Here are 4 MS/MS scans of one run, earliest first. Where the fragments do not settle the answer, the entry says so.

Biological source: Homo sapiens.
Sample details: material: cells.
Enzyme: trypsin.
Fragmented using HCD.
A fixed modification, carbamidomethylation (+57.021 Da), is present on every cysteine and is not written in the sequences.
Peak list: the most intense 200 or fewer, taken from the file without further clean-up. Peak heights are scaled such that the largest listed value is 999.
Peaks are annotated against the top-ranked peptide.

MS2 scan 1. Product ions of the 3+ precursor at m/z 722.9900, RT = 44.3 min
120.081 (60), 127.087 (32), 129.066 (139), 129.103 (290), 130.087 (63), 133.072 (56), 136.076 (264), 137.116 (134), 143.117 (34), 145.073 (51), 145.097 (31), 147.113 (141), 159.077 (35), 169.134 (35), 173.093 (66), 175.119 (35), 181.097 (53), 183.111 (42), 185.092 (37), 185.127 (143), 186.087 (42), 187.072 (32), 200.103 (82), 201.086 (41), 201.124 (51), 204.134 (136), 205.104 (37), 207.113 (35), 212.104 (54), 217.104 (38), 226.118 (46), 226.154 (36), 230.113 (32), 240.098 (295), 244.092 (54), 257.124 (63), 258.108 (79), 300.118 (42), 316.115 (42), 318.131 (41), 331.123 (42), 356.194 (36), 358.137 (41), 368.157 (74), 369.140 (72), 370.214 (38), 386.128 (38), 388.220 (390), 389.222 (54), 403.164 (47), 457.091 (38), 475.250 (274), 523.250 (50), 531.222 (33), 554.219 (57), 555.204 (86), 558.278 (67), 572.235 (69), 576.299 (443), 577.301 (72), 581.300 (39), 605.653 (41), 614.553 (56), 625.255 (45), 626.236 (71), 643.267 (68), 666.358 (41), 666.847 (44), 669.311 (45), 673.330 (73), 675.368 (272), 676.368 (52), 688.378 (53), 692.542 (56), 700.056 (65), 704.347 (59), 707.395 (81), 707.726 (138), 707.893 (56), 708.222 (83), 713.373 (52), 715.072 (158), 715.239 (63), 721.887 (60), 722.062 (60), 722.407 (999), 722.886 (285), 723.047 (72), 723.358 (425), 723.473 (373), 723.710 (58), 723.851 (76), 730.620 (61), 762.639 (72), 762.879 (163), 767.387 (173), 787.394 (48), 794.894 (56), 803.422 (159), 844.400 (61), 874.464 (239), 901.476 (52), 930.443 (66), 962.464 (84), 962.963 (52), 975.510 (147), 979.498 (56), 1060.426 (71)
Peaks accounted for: 147.113: y1 +K, 204.134: y2 +G, 388.220: y4 +PS, 475.250: y5 +S, 576.299: y6 +T, 675.368: y7 +V, 803.422: y8 +Q, 874.464: y9 +A, 975.510: y10 +T, 257.124: b2 +QQ, 572.235: b5 +EGE, 643.267: b6 +A, 1060.426: b10, 129.103: y1-H2O, 130.087: y1-NH3, 240.098: b2-NH3, 368.157: b3-H2O, 369.140: b3-NH3, 554.219: b5-H2O, 555.204: b5-NH3, 625.255: b6-H2O, 626.236: b6-NH3, 145.097: TA-CO internal, 159.077: AS internal, 173.093: TA internal, 183.111: VT-H2O internal, 185.092: SP internal, 187.072: EG internal, 200.103: AQ internal, 201.086: EA internal, 201.124: VT internal, 230.113: QE-CO internal, 244.092: QD internal, 258.108: QE internal, 316.115: EGE internal, 331.123: SQD internal, 389.222: y4+i, 577.301: y6+i, 676.368: y7+i
Likeliest peptide: QQEGEASSQDMTAQVTSPSGK as its M+1 isotope [fair]; else QQEGEASSQ[Deamidated]DMTAQVTSPSGK [speculative]
Taxon: Homo sapiens

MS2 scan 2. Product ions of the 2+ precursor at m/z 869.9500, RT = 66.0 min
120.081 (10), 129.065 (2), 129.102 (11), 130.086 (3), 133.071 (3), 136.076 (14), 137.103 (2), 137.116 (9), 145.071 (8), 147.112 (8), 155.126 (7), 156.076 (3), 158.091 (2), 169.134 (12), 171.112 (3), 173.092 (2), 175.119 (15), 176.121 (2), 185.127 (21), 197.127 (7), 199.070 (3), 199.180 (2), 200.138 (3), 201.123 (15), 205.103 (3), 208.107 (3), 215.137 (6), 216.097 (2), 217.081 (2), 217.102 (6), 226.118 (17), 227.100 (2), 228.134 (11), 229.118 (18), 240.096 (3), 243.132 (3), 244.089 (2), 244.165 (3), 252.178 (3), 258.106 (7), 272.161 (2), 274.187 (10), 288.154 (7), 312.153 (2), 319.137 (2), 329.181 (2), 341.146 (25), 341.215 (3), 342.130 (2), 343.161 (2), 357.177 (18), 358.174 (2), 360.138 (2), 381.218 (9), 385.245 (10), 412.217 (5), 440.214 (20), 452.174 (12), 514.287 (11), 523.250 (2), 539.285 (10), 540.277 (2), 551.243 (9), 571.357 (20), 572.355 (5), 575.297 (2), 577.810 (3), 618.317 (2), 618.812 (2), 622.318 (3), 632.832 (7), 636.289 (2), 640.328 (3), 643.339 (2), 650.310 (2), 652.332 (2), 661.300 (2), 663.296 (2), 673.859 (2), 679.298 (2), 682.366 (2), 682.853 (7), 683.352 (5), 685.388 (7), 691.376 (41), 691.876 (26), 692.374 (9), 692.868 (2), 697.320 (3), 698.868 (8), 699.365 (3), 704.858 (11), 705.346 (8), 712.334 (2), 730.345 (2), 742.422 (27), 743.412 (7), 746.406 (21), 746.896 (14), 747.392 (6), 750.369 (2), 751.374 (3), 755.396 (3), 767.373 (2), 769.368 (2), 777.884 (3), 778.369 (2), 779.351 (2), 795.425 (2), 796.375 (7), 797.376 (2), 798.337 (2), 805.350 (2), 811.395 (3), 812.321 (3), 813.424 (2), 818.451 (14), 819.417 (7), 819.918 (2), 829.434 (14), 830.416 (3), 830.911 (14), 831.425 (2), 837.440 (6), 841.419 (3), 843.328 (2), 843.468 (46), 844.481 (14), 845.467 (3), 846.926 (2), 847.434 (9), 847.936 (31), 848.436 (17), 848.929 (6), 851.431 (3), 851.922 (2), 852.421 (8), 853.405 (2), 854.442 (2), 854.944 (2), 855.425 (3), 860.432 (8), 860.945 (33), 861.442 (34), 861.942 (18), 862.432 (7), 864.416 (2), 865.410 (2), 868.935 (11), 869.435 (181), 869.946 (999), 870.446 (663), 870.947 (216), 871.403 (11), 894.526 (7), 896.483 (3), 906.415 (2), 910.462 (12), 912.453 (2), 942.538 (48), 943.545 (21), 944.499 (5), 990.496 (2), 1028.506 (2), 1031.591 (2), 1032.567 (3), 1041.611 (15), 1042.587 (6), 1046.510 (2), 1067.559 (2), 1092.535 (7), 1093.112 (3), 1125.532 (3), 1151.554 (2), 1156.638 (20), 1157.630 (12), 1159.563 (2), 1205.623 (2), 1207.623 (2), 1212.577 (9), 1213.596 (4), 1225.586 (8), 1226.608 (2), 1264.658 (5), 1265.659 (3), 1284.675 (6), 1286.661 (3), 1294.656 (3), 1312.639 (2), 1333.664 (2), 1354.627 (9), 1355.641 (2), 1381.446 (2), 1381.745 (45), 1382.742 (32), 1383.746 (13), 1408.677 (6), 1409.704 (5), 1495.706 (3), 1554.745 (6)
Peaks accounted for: 175.119: y1 +R, 274.187: y2 +V, 571.357: y5 +PTV, 742.422: y7 +GN, 843.468: y8 +T, 942.538: y9 +V, 1041.611: y10 +V, 1156.638: y11 +D, 1381.745: y13 +PQ, 691.376: y13^2, 229.118: b2 +VE, 357.177: b3 +Q, 697.320: b6 +PQD, 158.091: y1-NH3, 682.366: y13-H2O^2, 746.406: y14-H2O^2, 746.896: y14-NH3^2, 778.369: b7-H2O, 779.351: b7-NH3, 201.123: a2, 329.181: a3, 860.945: precursor-NH3^2, 226.118: QP internal, 341.146: PQD internal, 343.161: QDV internal, 412.217: NPTV internal, 440.214: PQDV internal, 539.285: PQDVV internal, 640.328: PQDVVT internal, 176.121: y1+i, 572.355: y5+i, 691.876: y13^2+i, 692.374: y13^2+2i, 747.392: y14-NH3^2+i, 861.442: precursor-NH3^2+i, 861.942: precursor-NH3^2+2i, 943.545: y9+i, 1382.742: y13+i, 1383.746: y13+2i
Likeliest peptide: VEQPQDVVTGNPTVVR as its M+1 isotope [good]
Modifications: none; Formula: C74H124N22O26; Bond coverage: 10 of 15; Taxon: Homo sapiens

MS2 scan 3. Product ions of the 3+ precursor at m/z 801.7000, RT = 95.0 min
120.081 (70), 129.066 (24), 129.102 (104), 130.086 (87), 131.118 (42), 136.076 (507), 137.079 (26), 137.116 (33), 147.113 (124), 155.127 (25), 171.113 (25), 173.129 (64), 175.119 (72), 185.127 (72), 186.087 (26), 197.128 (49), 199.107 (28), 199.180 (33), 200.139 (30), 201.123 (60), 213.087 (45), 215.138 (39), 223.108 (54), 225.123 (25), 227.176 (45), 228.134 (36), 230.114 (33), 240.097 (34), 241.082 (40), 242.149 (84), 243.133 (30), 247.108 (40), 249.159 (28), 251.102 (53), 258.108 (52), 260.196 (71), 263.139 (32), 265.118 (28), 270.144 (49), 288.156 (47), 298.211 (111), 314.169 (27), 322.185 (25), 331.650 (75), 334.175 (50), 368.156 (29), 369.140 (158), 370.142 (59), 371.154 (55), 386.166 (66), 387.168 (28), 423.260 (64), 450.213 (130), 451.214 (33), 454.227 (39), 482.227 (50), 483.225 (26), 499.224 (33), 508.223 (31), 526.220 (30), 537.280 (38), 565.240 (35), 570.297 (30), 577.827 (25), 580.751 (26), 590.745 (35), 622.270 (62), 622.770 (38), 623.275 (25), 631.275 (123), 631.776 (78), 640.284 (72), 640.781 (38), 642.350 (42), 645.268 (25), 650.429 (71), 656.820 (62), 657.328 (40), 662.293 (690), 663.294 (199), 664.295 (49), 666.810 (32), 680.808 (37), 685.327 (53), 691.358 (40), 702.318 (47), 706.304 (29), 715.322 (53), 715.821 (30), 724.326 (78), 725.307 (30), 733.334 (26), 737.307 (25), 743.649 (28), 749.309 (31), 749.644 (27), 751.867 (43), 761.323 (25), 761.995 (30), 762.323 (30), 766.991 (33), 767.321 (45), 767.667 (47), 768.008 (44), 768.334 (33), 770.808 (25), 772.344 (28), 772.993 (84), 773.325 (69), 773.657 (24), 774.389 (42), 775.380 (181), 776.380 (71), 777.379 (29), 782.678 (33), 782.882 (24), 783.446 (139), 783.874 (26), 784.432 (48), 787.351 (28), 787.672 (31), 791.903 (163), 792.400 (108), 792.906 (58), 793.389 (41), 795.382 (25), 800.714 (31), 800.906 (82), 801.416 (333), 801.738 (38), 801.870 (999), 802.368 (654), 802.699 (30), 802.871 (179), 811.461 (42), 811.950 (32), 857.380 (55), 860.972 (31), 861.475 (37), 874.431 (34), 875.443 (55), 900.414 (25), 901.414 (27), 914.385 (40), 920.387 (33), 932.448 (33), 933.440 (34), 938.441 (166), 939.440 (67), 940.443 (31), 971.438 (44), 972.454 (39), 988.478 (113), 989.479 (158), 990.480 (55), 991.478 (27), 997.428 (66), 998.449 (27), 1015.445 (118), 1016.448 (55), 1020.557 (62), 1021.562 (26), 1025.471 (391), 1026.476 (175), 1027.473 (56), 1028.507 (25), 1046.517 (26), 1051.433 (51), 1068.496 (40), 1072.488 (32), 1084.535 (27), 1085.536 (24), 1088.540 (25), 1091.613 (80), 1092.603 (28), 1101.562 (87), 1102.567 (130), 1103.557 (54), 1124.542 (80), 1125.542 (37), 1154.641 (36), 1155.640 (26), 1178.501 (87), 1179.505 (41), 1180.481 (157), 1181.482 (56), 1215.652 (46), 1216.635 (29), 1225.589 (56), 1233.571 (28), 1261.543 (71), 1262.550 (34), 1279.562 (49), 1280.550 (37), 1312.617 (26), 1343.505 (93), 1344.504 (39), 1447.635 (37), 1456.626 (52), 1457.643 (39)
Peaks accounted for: 175.119: y1 +R, 450.213: y4 +MSG, 565.240: y5 +D, 662.293: y6 +P, 331.650: y6^2, 775.380: y7 +L, 938.441: y8 +Y, 1025.471: y9 +S, 1124.542: y10 +V, 1225.589: y11 +T, 702.318: y19^3, 186.087: b2 +AN, 570.297: b5 +IRD, 685.327: b6 +N[Deamidated], 857.380: b8 +GD, 1015.445: b10 +GT, 508.223: b10^2, 1178.501: b11 +Y, 1279.562: b12 +T, 640.284: b12^2, 733.334: b14^2 +VS, 645.268: y6-NH3, 997.428: b10-H2O, 499.224: b10-H2O^2, 580.751: b11-H2O^2, 1261.543: b12-H2O, 631.275: b12-H2O^2, 680.808: b13-H2O^2, 1447.635: b14-H2O, 657.328: a6, 173.129: TV-CO internal, 200.139: NI-CO internal, 201.123: TV internal, 213.087: PD internal, 223.108: SY-CO internal, 228.134: NI internal, 247.108: TY-H2O internal, 251.102: SY internal, 265.118: TY internal, 270.144: TVS-H2O internal, 288.156: TVS internal, 136.076: Imm-Y, 137.079: Imm-Y+i, 451.214: y4+i, 631.776: b12-H2O^2+i, 640.781: b12^2+i, 663.294: y6+i, 664.295: y6+2i, 776.380: y7+i, 777.379: y7+2i, 939.440: y8+i, 940.443: y8+2i, 1016.448: b10+i, 1026.476: y9+i, 1027.473: y9+2i, 1125.542: y10+i, 1179.505: b11+i, 1262.550: b12-H2O+i
Likeliest peptide: ANIRDN[Deamidated]GDGTYTVSYLPDMSGR [good]; else AN[Deamidated]IRDNGDGTYTVSYLPDMSGR [speculative]
Modifications: deamidation on N6; Formula: C100H155N29O38S; Bond coverage: 15 of 21; Taxon: Homo sapiens

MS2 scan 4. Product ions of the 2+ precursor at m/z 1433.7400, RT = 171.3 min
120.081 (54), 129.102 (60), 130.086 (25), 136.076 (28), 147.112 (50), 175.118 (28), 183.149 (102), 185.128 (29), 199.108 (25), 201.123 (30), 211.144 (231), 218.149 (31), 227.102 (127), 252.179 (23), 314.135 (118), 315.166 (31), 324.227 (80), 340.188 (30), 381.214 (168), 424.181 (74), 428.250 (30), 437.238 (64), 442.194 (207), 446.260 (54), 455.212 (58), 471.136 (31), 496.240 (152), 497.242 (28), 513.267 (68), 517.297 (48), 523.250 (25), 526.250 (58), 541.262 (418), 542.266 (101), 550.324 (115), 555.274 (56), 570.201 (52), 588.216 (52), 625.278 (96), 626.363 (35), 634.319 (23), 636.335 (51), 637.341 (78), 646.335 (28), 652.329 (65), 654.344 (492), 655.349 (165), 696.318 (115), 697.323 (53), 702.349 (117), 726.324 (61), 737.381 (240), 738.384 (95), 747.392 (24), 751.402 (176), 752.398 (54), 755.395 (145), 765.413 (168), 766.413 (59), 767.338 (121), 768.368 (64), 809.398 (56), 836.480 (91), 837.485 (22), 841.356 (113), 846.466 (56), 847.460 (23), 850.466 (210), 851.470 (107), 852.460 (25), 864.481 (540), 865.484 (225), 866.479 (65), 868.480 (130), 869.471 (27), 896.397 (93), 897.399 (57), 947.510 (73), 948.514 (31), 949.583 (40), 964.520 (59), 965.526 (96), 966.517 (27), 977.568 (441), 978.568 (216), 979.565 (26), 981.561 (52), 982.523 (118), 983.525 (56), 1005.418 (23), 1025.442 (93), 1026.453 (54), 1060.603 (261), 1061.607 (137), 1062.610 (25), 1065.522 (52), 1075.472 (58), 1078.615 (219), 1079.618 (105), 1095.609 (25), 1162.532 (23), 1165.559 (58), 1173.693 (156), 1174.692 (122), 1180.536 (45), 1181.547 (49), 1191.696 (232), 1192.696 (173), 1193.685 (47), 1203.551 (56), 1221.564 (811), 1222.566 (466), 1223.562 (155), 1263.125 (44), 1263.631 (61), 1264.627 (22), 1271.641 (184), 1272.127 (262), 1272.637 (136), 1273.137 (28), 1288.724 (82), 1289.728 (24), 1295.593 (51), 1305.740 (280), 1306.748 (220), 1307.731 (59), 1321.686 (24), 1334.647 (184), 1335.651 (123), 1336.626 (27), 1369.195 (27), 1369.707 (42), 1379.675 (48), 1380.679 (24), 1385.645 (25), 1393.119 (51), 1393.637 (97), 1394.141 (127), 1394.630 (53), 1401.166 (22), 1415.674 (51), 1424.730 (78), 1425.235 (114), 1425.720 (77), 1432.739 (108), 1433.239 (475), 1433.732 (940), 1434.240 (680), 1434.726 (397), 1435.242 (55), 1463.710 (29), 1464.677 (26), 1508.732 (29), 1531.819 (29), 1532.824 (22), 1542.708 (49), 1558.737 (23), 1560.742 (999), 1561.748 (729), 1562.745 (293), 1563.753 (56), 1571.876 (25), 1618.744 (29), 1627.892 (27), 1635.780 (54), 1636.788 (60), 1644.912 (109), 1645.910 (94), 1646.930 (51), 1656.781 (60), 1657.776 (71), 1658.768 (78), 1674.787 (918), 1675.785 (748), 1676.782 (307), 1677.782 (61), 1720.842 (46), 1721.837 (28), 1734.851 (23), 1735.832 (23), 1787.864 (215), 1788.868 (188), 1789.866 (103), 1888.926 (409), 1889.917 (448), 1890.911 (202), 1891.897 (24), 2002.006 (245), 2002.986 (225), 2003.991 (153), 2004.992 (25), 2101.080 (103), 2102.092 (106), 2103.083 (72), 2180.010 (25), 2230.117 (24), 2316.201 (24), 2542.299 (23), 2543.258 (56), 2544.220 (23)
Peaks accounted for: 147.112: y1 +K, 218.149: y2 +A, 381.214: y3 +Y, 496.240: y4 +D, 625.278: y5 +E, 696.318: y6 +A, 896.397: y8 +EA, 1025.442: y9 +E, 1221.564: y11 +PV, 1334.647: y12 +L, 1560.742: y14 +PE, 1674.787: y15 +N, 1787.864: y16 +I, 1888.926: y17 +T, 2002.006: y18 +I, 2101.080: y19 +V, 1271.641: y23^2, 211.144: b2 +LP, 324.227: b3 +I, 550.324: b5 +PE, 765.413: b7 +SQ, 864.481: b8 +V, 977.568: b9 +I, 1078.615: b10 +T, 1191.696: b11 +I, 1305.740: b12 +N, 1644.912: b15 +PEL, 129.102: y1-H2O, 130.086: y1-NH3, 201.123: y2-NH3, 1203.551: y11-H2O, 1656.781: y15-H2O, 1263.125: y23-NH3^2, 846.466: b8-H2O, 1060.603: b10-H2O, 1173.693: b11-H2O, 1288.724: b12-NH3, 1627.892: b15-NH3, 183.149: a2, 1424.730: precursor-NH3^2, 1433.239: precursor^2, 199.108: PE-CO internal, 227.102: PE internal, 314.135: PES internal, 315.166: SQV internal, 340.188: IPE internal, 428.250: SQVI internal, 437.238: PIPE internal, 442.194: PESQ internal, 455.212: PVEE internal, 526.250: PVEEA internal, 541.262: PESQV internal, 652.329: PIPESQ internal, 654.344: PESQVI internal, 136.076: Imm-Y, 497.242: y4+i, 542.266: PESQV internal+i, 655.349: PESQVI internal+i, 697.323: y6+i, 766.413: b7+i, 865.484: b8+i, 897.399: y8+i, 978.568: b9+i, 979.565: b9+2i, 1026.453: y9+i, 1061.607: b10-H2O+i, 1062.610: b10-H2O+2i, 1079.618: b10+i, 1174.692: b11-H2O+i, 1192.696: b11+i, 1222.566: y11+i, 1223.562: y11+2i, 1263.631: y23-NH3^2+i, 1289.728: b12-NH3+i, 1306.748: b12+i, 1335.651: y12+i, 1425.235: precursor-NH3^2+i, 1433.732: precursor^2+i, 1434.240: precursor^2+2i, 1561.748: y14+i, 1562.745: y14+2i, 1563.753: y14+3i, 1645.910: b15+i, 1657.776: y15-H2O+i, 1658.768: y15-H2O+2i, 1675.785: y15+i, 1676.782: y15+2i, 1677.782: y15+3i, 1788.868: y16+i, 1789.866: y16+2i, 1889.917: y17+i, 1890.911: y17+2i, 2102.092: y19+i, 2103.083: y19+2i
Likeliest peptide: LPIPESQVITINPELPVEEAAEDYAK as its M+1 isotope [good]
Modifications: none; Formula: C129H205N29O44; Bond coverage: 19 of 25; Taxon: Homo sapiens